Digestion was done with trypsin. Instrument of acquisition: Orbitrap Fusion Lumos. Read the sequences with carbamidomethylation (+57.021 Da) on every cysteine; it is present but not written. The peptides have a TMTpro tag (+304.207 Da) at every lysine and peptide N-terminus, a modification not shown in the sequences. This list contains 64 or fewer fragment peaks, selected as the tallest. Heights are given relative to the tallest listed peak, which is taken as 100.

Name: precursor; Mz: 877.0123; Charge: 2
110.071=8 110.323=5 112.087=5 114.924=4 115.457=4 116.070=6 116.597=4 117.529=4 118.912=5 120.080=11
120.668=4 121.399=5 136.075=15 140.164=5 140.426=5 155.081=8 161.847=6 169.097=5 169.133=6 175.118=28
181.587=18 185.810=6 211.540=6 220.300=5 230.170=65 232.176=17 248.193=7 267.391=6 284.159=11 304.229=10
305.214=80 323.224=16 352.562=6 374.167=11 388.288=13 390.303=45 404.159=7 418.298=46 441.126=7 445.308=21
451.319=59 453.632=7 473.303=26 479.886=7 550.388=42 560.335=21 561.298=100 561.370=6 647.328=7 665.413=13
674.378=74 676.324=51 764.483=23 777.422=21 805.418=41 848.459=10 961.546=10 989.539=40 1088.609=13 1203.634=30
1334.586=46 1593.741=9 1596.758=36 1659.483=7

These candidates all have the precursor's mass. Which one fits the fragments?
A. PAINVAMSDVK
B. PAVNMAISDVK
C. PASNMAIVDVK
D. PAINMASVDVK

Answer C: PASNMAIVDVK. b and y ions matched to peaks: 6 for A, 6 for B, 11 for C and 8 for D.

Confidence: high, 99%
Fragment matches:
305.214,tag ion
404.159,int ASNM
445.308,a2
451.319,y1
473.303,b2
550.388,y2
560.335,b3
665.413,y3
674.378,b4
764.483,y4
777.422,a5
805.418,b5
961.546,a7
989.539,b7
1088.609,b8
1203.634,b9